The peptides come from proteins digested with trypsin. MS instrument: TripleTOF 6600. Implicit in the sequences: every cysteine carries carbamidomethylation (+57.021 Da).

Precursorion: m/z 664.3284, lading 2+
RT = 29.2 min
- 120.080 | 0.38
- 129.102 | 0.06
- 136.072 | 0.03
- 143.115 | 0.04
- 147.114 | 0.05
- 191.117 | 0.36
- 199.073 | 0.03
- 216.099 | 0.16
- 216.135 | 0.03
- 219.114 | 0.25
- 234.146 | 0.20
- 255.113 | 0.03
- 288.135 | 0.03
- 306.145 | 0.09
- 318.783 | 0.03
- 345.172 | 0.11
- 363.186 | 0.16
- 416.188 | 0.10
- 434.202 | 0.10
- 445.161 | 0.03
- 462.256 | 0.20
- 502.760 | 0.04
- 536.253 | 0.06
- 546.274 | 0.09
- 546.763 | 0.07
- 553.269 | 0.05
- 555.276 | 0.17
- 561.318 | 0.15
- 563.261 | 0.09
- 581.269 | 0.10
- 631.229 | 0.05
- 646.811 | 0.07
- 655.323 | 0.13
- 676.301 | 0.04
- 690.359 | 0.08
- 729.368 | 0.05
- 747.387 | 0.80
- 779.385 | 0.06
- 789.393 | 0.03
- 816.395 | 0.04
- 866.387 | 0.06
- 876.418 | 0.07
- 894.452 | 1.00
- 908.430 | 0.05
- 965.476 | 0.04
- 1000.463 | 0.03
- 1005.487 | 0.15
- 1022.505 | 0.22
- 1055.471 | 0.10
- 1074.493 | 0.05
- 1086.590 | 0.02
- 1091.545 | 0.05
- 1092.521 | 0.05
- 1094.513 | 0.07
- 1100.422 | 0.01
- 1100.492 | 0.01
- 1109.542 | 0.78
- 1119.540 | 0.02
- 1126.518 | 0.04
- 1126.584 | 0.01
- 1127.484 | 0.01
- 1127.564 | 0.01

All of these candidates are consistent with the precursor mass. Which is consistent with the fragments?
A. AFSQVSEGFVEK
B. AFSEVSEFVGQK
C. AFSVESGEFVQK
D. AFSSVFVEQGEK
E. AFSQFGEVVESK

Option E.

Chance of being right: 0.99
Matched peaks:
120.08: imm(F)
129.10: y1-H2O
147.11: y1
191.12: a2
216.10: int SQ
216.14: y2-H2O
219.11: b2
234.15: y2
288.14: b3-H2O
306.15: b3
345.17: y3-H2O
363.19: y3
416.19: b4-H2O
434.20: b4
462.26: y4
502.76: y9-H2O++
546.27: y10-H2O++
546.76: y10-NH3++
555.28: y10++
561.32: y5
563.26: b5-H2O
581.27: b5
655.32: p-H2O++
690.36: y6
729.37: y7-H2O
747.39: y7
894.45: y8
965.48: b9
1005.49: y9-NH3
1022.51: y9
1091.55: y10-H2O
1092.52: y10-NH3
1094.51: b10
1109.54: y10